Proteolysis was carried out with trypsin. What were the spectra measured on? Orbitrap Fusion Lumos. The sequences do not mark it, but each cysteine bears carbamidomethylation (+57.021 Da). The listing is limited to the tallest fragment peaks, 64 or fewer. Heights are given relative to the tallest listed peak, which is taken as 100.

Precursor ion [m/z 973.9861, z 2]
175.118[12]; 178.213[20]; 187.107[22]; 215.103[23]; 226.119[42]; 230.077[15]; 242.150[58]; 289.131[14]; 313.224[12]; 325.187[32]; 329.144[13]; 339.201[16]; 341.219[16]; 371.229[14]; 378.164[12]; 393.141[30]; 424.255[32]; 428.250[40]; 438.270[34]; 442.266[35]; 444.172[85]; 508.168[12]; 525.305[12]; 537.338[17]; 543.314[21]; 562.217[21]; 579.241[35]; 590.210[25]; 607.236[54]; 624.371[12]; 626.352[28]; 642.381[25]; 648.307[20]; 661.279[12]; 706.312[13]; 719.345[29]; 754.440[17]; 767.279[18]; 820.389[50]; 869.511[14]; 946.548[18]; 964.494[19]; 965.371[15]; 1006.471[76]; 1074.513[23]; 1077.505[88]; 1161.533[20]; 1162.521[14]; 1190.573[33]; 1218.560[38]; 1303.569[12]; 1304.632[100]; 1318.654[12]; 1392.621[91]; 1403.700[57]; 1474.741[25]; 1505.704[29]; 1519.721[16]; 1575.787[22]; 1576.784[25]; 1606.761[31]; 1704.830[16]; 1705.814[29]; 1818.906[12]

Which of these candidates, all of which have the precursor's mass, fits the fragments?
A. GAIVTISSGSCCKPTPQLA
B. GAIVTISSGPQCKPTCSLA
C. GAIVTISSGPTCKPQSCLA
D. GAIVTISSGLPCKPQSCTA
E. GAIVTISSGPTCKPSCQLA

It's A: GAIVTISSGSCCKPTPQLA. Series b and y, matched ions: 16 for A, 12 for B, 11 for C, 11 for D and 11 for E.

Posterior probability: 99%
Matched peaks:
mz,ion
428.250,y4
626.352,y6
754.440,y7
1074.513,y9
1161.533,y10
1218.560,y11
1392.621,y13
1505.704,y14
1606.761,y15
1705.814,y16
1818.906,y17
242.150,b3
341.219,b4
442.266,b5
642.381,b7
1519.721,b15
424.255,b5-H2O
537.338,b6-H2O
624.371,b7-H2O
313.224,a4
339.201,internal PQL